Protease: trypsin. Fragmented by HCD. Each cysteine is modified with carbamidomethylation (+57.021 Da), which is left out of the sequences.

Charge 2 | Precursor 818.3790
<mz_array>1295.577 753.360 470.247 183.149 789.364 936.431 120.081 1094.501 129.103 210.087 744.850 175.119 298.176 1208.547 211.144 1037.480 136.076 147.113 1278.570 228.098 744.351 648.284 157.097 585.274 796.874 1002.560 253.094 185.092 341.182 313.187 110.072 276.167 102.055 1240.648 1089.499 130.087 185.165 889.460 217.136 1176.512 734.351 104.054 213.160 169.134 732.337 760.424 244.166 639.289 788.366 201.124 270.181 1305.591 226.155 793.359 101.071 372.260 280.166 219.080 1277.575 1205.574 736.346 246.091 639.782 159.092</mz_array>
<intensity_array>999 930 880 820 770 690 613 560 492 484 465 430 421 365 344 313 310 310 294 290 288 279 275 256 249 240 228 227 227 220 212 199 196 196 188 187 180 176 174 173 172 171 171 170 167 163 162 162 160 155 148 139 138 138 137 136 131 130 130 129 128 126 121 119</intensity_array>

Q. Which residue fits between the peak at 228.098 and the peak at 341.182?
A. Gap of 113.084 observed, consistent with residue mass 113.084 for leucine or isoleucine (L/I).

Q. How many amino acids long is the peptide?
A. The peptide is 15 residues long.

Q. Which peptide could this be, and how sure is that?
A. [+43.0058]-SPISNGTFGFDGHTR
Reliability: confident, 99%

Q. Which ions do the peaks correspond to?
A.
y12: 1295.58
y14(2+): 753.36
y4: 470.25
PI-28 internal: 183.15
y7: 789.36
y8: 936.43
F immonium: 120.08
y10: 1094.50
b2-18: 210.09
y14-17(2+): 744.85
y1: 175.12
PIS internal: 298.18
y11: 1208.55
PI internal: 211.14
y9: 1037.48
b2: 228.10
y14-18(2+): 744.35
y5: 585.27
b3: 341.18
a3: 313.19
H immonium: 110.07
y2: 276.17
y6: 732.34
y12-18(2+): 639.29
IS internal: 201.12
PIS-18 internal: 280.17
y12-18: 1277.58
y12-17(2+): 639.78

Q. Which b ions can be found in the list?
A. b2 and b3.